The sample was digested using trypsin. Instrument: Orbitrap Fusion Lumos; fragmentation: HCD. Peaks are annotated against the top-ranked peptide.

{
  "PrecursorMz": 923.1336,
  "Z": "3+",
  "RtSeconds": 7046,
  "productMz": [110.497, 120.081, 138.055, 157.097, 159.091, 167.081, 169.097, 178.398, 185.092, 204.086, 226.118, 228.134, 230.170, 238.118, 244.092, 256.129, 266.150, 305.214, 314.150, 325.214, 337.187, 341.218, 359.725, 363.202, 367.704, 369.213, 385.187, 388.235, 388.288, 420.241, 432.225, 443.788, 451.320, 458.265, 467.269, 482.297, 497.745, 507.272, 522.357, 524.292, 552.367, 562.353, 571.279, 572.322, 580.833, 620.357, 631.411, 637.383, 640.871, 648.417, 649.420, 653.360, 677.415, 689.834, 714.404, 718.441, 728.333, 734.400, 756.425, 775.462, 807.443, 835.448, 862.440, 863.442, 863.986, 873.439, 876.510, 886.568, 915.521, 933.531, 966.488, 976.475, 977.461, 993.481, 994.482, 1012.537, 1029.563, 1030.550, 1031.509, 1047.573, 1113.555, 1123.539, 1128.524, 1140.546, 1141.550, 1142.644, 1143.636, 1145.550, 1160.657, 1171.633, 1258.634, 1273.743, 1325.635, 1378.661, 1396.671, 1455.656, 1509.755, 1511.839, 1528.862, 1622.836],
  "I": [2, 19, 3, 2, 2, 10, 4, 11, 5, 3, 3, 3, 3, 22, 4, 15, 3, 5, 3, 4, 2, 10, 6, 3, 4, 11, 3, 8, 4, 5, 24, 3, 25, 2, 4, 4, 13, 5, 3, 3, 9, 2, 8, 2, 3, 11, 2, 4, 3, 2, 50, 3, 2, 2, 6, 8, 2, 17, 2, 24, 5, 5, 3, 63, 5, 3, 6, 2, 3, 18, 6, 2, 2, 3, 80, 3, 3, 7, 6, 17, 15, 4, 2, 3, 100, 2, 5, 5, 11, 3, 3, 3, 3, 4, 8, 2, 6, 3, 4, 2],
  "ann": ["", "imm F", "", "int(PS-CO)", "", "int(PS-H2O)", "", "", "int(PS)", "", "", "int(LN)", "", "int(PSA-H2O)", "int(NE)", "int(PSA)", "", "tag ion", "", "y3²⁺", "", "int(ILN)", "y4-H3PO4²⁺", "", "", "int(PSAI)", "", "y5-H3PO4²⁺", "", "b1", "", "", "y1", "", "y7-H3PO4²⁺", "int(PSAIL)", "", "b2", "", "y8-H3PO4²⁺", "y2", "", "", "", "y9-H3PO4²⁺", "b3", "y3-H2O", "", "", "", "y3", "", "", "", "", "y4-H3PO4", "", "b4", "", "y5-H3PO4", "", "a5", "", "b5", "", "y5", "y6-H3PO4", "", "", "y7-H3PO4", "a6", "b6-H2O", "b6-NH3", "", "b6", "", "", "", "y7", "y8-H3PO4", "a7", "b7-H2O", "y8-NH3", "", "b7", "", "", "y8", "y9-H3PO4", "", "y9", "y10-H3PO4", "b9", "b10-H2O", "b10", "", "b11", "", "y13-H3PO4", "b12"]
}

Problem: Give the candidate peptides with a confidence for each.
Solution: (+304.21)-DSLNEMFPSAILNGTGS(+79.97)PTK(+304.21)
Confidence: very strong, 99%